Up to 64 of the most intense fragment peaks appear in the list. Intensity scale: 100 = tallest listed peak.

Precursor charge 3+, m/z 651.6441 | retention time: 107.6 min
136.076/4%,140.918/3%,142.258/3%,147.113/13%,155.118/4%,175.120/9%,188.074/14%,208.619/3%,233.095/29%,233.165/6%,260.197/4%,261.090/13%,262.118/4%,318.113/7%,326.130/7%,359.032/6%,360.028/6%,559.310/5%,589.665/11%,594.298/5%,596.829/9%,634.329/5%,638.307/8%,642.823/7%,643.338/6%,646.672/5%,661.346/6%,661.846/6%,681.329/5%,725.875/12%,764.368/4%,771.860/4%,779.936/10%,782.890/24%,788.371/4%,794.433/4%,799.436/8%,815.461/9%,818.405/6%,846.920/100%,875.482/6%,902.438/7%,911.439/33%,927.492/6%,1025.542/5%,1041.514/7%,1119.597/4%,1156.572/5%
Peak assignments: 175.120: y1 +R | 594.298: y5 | 681.329: y6 +S | 596.829: y10^2+ | 661.346: y11^2+ +E | 725.875: y12^2+ +E | 782.890: y13^2+ +N | 818.405: y14^2+ +A | 846.920: y15^2+ +G | 911.439: y16^2+ +E | 261.090: b2 +ME | 318.113: b3 +G | 902.438: y16-H2O^2+ | 788.371: b14-H2O^2+ | 233.095: a2 | 136.076: Y immonium | 661.846: y11^2+ 13C
Putative peptide: MEGANEEIRELSYANAR
Confidence in the match: 99%
Modifications: none
Chemical formula: C80H129N25O30S
Calculated monoisotopic mass: 1951.9058 Da
Explained intensity: 59%
Cleavages seen: 10 of 16
Measured neutral mass: 1951.910 Da
Stretches of unproven order: I8-L11, Y13-A16

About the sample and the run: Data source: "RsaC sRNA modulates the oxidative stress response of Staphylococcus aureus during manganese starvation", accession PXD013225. Source organism: Staphylococcus aureus. Sample conditions: material: cytoplasmic proteins; method: label-free nanoLC-MS/MS. Digest: trypsin.